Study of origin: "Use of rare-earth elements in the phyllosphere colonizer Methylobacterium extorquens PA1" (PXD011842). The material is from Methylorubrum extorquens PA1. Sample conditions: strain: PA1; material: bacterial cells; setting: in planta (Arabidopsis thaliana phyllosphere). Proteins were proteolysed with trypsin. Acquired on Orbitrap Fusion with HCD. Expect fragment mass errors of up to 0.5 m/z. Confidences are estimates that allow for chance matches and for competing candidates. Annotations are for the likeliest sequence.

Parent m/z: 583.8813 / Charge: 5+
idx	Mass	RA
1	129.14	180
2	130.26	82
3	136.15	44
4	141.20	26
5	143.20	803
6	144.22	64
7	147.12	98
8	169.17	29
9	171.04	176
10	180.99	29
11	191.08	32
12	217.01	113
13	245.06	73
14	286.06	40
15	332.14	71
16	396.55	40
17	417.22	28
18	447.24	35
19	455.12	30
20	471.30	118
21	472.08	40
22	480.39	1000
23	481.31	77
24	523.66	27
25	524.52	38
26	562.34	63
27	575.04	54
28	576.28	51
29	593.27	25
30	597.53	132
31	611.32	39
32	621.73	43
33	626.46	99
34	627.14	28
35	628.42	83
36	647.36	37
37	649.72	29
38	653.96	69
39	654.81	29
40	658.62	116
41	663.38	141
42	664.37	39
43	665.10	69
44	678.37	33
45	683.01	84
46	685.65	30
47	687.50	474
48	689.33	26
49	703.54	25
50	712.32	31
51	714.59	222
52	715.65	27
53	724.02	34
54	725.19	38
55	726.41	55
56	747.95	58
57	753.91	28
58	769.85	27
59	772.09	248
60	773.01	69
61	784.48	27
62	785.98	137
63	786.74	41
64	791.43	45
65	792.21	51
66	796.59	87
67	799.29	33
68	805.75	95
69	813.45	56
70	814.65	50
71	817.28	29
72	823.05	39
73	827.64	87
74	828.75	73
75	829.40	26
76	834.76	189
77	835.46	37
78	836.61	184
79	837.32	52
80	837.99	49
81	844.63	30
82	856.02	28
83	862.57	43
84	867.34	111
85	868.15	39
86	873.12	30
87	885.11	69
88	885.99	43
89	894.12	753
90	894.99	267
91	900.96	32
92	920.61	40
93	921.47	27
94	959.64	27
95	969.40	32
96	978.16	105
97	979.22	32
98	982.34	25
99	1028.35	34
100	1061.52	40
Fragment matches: y1 +K 147.12, y4 +DGK 447.24, y6 +SE 663.38, y7 +K 791.43, y8 +A 862.57, y9 +P 959.64, y9^2 480.39, y15^2 785.98, y22^3 796.59, b2 +GI 171.04, b3 +D 286.06, y1-18 129.14, a2 143.20, imm(Y) 136.15, y6 iso1 664.37
Leading candidate: GIDENGRPIYDDAN[Deamidated]RPGDPAKSEDGKK
Posterior probability: 85%
Close rivals: GIDEN[Deamidated]GRPIYDDANRPGDPAKSEDGKK, probability 10%
Too few site-determining ions to place the modification firmly.
PTMs: deamidation on N14
Error: +0.3 ppm
Bonds covered: 10 of 26
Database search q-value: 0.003
Precursor neutral mass: 2914.370 Da